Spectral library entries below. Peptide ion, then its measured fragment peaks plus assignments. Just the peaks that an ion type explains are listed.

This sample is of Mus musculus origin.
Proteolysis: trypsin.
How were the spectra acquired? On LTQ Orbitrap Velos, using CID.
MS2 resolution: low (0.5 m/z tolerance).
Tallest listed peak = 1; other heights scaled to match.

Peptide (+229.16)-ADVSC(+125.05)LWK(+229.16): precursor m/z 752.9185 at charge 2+
<p m="301.17" h="0.12"/> = b1
<p m="376.25" h="0.38"/> = y1
<p m="416.19" h="0.96"/> = b2
<p m="515.24" h="0.23"/> = b3
<p m="562.29" h="0.38"/> = y2
<p m="563.32" h="0.07"/> = y2 iso1
<p m="602.40" h="0.19"/> = b4
<p m="675.41" h="0.21"/> = y3
<p m="676.44" h="0.06"/> = y3 iso1
<p m="743.98" h="0.26"/> = parent-18^2+
<p m="830.36" h="0.23"/> = b5
<p m="831.55" h="0.05"/> = b5 iso1
<p m="903.47" h="0.28"/> = y4
<p m="904.53" h="0.09"/> = y4 iso1
<p m="915.48" h="0.07"/> = a6
<p m="943.43" h="0.31"/> = b6
<p m="944.50" h="0.06"/> = b6 iso1
<p m="990.45" h="0.72"/> = y5
<p m="991.54" h="0.11"/> = y5 iso1
<p m="1089.51" h="1.00"/> = y6
<p m="1090.48" h="0.17"/> = y6 iso1
<p m="1101.55" h="0.10"/> = a7
<p m="1129.55" h="0.33"/> = b7
<p m="1130.53" h="0.04"/> = b7 iso1
<p m="1204.56" h="0.33"/> = y7
<p m="1205.54" h="0.07"/> = y7 iso1
Confidence: almost certain

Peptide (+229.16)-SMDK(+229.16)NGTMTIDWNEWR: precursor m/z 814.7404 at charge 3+
<p m="361.19" h="0.19"/> = y2
<p m="563.34" h="0.28"/> = b3
<p m="662.58" h="0.34"/> = b8^2+
<p m="713.05" h="0.35"/> = b9^2+
<p m="790.29" h="0.60"/> = y5
<p m="808.90" h="0.14"/> = parent-18^3+
<p m="827.13" h="1.00"/> = b11^2+
<p m="905.42" h="0.13"/> = y6
<p m="940.38" h="0.11"/> = y13^2+
<p m="1041.74" h="0.86"/> = b14^2+
<p m="1119.58" h="0.13"/> = y8
<p m="1134.45" h="0.11"/> = b15^2+
Confidence: almost certain

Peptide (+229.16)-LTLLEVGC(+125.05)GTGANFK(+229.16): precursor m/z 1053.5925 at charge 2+
<p m="444.34" h="0.21"/> = b2
<p m="523.43" h="0.19"/> = y2
<p m="557.53" h="0.21"/> = b3
<p m="637.22" h="0.17"/> = y3
<p m="670.48" h="0.31"/> = b4
<p m="799.50" h="0.77"/> = b5
<p m="800.61" h="0.20"/> = b5 iso1
<p m="898.49" h="0.72"/> = b6
<p m="899.44" h="0.19"/> = b6 iso1
<p m="923.53" h="0.30"/> = y7
<p m="1044.64" h="0.24"/> = parent-18^2+
<p m="1151.48" h="0.28"/> = y8
<p m="1183.72" h="0.24"/> = b8
<p m="1208.50" h="1.00"/> = y9
<p m="1209.49" h="0.36"/> = y9 iso1
<p m="1307.55" h="0.55"/> = y10
<p m="1308.51" h="0.19"/> = y10 iso1
<p m="1436.67" h="0.43"/> = y11
<p m="1549.73" h="0.39"/> = y12
<p m="1662.80" h="0.14"/> = y13
<p m="1763.72" h="0.35"/> = y14
Confidence: almost certain

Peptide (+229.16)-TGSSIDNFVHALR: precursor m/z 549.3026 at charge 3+
<p m="248.86" h="0.29"/> = y4^2+
<p m="298.38" h="0.13"/> = y5^2+
<p m="359.19" h="0.27"/> = y3
<p m="371.90" h="0.09"/> = y6^2+
<p m="429.05" h="0.65"/> = y7^2+
<p m="475.31" h="0.11"/> = b3
<p m="486.56" h="0.29"/> = y8^2+
<p m="496.30" h="1.00"/> = y4
<p m="497.29" h="0.44"/> = y4 iso1
<p m="517.46" h="0.18"/> = b8-18^2+
<p m="526.50" h="0.55"/> = b8^2+
<p m="562.25" h="0.31"/> = b4
<p m="563.31" h="0.12"/> = b4 iso1
<p m="595.35" h="0.62"/> = y5
<p m="675.34" h="0.23"/> = b5
<p m="679.99" h="0.27"/> = b11^2+
<p m="727.42" h="0.10"/> = b12-18^2+
<p m="742.41" h="0.14"/> = y6
<p m="743.51" h="0.08"/> = y6 iso1
<p m="790.39" h="0.47"/> = b6
<p m="791.39" h="0.24"/> = b6 iso1
<p m="856.40" h="0.08"/> = y7
<p m="904.45" h="0.34"/> = b7
<p m="971.50" h="0.08"/> = y8
<p m="1051.44" h="0.18"/> = b8
<p m="1052.58" h="0.13"/> = b8 iso1
<p m="1150.56" h="0.09"/> = b9
Confidence: almost certain

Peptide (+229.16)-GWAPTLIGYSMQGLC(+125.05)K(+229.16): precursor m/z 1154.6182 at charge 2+
<p m="473.27" h="0.28"/> = b2
<p m="544.30" h="0.38"/> = b3
<p m="545.23" h="0.07"/> = b3 iso1
<p m="604.35" h="0.17"/> = y2
<p m="714.47" h="0.08"/> = a5
<p m="742.48" h="0.12"/> = b5
<p m="774.35" h="0.14"/> = y4
<p m="827.56" h="0.14"/> = a6
<p m="855.48" h="0.36"/> = b6
<p m="856.51" h="0.11"/> = b6 iso1
<p m="885.46" h="0.09"/> = y5-17
<p m="902.46" h="0.10"/> = y5
<p m="968.53" h="0.53"/> = b7
<p m="969.65" h="0.13"/> = b7 iso1
<p m="1007.53" h="0.10"/> = b8-18
<p m="1025.60" h="0.14"/> = b8
<p m="1033.53" h="0.20"/> = y6
<p m="1120.60" h="0.25"/> = y7
<p m="1121.61" h="0.10"/> = y7 iso1
<p m="1145.71" h="0.08"/> = parent-18^2+
<p m="1188.67" h="0.18"/> = b9
<p m="1275.65" h="0.15"/> = b10
<p m="1283.62" h="0.16"/> = y8
<p m="1340.56" h="1.00"/> = y9
<p m="1341.57" h="0.25"/> = y9 iso1
<p m="1453.67" h="0.41"/> = y10
<p m="1454.71" h="0.11"/> = y10 iso1
<p m="1534.78" h="0.14"/> = b12
<p m="1566.73" h="0.13"/> = y11
<p m="1704.80" h="0.10"/> = b14
<p m="1764.83" h="0.91"/> = y13
<p m="1765.97" h="0.19"/> = y13 iso1
<p m="1835.82" h="0.18"/> = y14
Confidence: almost certain